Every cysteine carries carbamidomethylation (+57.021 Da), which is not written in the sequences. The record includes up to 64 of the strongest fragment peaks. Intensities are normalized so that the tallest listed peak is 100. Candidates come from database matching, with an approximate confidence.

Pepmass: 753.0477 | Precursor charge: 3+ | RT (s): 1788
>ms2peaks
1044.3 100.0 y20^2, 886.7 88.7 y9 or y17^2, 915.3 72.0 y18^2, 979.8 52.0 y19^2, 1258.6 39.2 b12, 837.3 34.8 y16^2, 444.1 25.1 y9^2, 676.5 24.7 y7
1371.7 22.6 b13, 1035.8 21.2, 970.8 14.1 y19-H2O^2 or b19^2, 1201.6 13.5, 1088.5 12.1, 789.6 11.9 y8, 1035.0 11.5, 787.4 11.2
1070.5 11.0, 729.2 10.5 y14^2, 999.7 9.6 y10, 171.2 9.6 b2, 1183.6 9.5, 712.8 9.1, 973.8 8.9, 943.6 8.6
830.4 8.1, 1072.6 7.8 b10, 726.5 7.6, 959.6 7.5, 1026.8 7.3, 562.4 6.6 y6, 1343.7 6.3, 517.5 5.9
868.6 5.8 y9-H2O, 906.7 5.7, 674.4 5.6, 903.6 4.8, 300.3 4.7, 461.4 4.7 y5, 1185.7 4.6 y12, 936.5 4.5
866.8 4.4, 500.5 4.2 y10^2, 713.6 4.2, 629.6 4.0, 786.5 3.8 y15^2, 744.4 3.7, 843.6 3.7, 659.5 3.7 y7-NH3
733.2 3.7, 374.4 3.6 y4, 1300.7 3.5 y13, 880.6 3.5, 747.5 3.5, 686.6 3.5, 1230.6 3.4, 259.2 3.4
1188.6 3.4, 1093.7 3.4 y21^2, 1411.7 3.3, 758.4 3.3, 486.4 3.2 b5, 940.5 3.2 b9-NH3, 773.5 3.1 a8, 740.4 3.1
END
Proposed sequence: AVEEGVTDRDGELPINTSGGLK
Confidence in the match: very high, 99%
Modifications: none
Precursor mass error: -0.9 ppm
Matched intensity: 71%
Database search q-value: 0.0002
Precursor neutral mass: 2256.121 Da
Residues the ladder does not order: G11-E12, G19-K22

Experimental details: Recorded for this sample: run type: fraction series; organism: Candidatus Nanohaloarchaeum antarcticus with Halorubrum lacusprofundi (enrichment co-culture); material: cells (whole cell protein extract); extract: SDS-PAGE gel slice, in-gel trypsin digest; fraction: gel slice 52-95 kDa. Enzyme: trypsin. Instrument | Orbitrap Fusion Lumos. Fragment tolerance: 0.5 m/z.